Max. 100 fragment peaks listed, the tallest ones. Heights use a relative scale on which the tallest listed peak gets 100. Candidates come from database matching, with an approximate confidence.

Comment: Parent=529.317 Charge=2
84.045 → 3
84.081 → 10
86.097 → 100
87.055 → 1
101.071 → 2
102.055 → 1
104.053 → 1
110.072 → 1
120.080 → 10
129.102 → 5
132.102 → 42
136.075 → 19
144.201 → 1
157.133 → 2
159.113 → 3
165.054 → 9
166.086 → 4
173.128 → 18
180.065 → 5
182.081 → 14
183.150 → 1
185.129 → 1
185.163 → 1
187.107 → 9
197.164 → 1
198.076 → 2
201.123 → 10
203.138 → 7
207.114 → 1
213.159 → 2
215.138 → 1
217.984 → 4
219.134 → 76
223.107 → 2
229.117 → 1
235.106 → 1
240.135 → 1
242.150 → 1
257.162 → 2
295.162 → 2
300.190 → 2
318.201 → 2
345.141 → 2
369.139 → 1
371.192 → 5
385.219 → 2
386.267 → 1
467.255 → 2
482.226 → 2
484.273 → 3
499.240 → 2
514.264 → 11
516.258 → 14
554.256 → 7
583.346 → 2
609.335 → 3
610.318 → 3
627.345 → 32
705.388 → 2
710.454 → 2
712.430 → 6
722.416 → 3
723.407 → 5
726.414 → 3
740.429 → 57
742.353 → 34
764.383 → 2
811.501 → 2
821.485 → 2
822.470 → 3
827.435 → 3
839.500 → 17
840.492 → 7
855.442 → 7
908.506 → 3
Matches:
1. KQQELLVSL (confidence 99%)
Modifications: none | Chemical formula: C47H84N12O15 | Theoretical neutral mass: 1056.6179 Da | Share of listed intensity explained: 66% | Bond coverage: 7 of 8 | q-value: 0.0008 | Protein: Integrator complex subunit 7 (INTS7, Q9NVH2) | Organism: Homo sapiens | Neutral mass: 1056.619 Da | Order taken from the database: K1-Q2
What each peak is: y1 at 132.102; y2 at 219.134; y3 at 318.201; b2 at 257.162; b3 at 385.219; b4 at 514.264; b5 at 627.345; b6 at 740.429; b7 at 839.500; y2-18 at 201.123; y3-18 at 300.190; b2-17 at 240.135; b5-18 at 609.335; b5-17 at 610.318; b6-18 at 722.416; b6-17 at 723.407; b7-18 at 821.485; b7-17 at 822.470; a6 at 712.430; a7 at 811.501; internal VS-28 at 159.113; internal LV-28 at 185.163; internal VS at 187.107; internal LV at 213.159; internal QEL at 371.192; internal QELL at 484.273; imm(E-18) at 84.045; imm(K-17) at 84.081; imm(L/I) at 86.097; imm(Q) at 101.071; imm(E) at 102.055

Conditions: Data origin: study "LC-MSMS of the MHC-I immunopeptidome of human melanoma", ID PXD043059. Sample origin: Homo sapiens. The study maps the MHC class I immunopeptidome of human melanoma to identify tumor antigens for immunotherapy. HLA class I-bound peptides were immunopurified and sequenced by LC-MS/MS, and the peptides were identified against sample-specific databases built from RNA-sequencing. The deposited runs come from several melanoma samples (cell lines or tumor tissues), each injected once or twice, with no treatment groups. Recorded for this sample: extract: MHC class I immunoprecipitated peptides. These peptides were analyzed without prior protease digestion. Instrument for these spectra: orbitrap.